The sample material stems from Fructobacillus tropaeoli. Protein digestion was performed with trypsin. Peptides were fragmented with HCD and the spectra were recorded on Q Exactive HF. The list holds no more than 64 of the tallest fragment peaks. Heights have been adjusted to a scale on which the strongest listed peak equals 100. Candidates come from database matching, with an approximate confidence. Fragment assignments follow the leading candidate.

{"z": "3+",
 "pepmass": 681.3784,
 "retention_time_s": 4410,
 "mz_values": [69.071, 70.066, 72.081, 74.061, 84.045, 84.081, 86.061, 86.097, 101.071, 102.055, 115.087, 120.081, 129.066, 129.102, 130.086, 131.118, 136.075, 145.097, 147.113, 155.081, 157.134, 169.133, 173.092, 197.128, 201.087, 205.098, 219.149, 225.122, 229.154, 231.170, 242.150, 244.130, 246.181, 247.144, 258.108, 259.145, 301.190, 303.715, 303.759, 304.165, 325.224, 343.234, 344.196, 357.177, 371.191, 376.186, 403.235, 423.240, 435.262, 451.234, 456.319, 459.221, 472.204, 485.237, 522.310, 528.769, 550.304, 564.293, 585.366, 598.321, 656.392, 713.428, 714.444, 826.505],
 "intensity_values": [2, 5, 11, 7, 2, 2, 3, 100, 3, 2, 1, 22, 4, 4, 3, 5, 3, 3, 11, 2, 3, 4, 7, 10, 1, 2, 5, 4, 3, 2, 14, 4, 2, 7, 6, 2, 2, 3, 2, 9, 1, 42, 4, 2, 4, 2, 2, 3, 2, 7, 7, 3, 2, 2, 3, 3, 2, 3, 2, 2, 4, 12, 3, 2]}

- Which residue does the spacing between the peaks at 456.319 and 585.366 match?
  The difference is 129.047, which corresponds to glutamate (E), residue mass 129.043.

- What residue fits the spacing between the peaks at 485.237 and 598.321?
  The spacing comes out at 113.084. That corresponds to leucine or isoleucine (L/I), residue mass 113.084.

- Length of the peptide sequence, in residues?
  19 residues.

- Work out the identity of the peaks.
  70.066 [Imm-P]; 72.081 [Imm-V]; 74.061 [y1^2]; 84.045 [Imm-E-H2O]; 84.081 [Imm-K-NH3]; 86.097 [Imm-L/I]; 101.071 [Imm-Q]; 102.055 [Imm-E]; 120.081 [Imm-F]; 129.066 [GA internal]; 129.102 [y1-H2O]; 130.086 [y1-NH3]; 145.097 [TA-CO internal]; 147.113 [y1]; 155.081 [TA-H2O internal]; 169.133 [PV-CO internal]; 173.092 [TA internal]; 197.128 [PV internal]; 201.087 [AE internal]; 225.122 [b2-NH3]; 229.154 [y2-NH3]; 242.150 [b2]; 244.130 [TAA internal]; 246.181 [y2]; 258.108 [GAE internal]; 325.224 [y3-H2O]; 343.234 [y3]; 357.177 [QDI internal]; 371.191 [LGAE internal]; 376.186 [IDF internal]; 456.319 [y4]; 472.204 [QDID internal]; 485.237 [b4]; 585.366 [y5]; 598.321 [b5]; 656.392 [y6]; 713.428 [y7]; 826.505 [y8]

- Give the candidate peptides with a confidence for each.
  LQQDIDFITAALGAEIPVK (prob. 0.99)

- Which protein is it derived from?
  DnaJ-like molecular chaperone (FTRO_0011300, A0A3F3GYD3), residues 207 to 225 (not unique: other genes encoding it, 1).

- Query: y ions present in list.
  y1, y2, y3, y4, y5, y6, y7 and y8.

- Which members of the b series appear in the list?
  b2, b4 and b5.

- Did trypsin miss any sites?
  None present.